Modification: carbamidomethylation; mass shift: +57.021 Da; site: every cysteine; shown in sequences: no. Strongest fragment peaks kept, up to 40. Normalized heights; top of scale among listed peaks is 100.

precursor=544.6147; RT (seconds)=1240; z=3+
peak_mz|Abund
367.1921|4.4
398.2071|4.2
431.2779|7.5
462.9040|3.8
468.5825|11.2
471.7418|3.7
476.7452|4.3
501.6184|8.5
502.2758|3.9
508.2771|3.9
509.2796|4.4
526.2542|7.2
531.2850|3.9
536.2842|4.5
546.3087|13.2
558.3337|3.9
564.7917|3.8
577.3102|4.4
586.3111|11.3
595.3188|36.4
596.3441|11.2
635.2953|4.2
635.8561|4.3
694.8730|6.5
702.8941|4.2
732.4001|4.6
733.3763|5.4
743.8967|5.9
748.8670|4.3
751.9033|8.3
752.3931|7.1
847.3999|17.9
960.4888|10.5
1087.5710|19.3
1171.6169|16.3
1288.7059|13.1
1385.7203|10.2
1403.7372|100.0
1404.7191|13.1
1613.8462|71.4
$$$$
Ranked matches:
- EVDVTKLDGEDRQK (confidence 0.99)
Backbone bonds with an ion: 8 of 13 | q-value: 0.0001 | Order not fixed by the main ion series: T5-K6, D8-E10, R12-K14
Peak labels: y12 at 1403.7372 | y10(2+) at 595.3188 | y7 at 847.3999 | y10-H2O at 1171.6169 | y4 at 546.3087 | y11 at 1288.7059 | y10-H2O(2+) at 586.3111 | y12(3+) at 468.5825 | y8 at 960.4888 | y12-H2O at 1385.7203 | y13(2+) at 751.9033 | y3 at 431.2779 | b5-H2O at 526.2542 | y9-NH3(2+) at 536.2842 | y11-H2O(2+) at 635.8561 | y8-H2O(2+) at 471.7418

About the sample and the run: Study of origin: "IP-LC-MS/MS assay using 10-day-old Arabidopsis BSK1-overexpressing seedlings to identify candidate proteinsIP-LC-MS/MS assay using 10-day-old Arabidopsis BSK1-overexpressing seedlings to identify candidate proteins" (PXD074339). Sample organism: Arabidopsis thaliana. Sample conditions: material: seedlings; time: 10 days; extract: anti-GFP immunoprecipitation. For digestion, trypsin was used. Which instrument and fragmentation? timsTOF Pro and CID.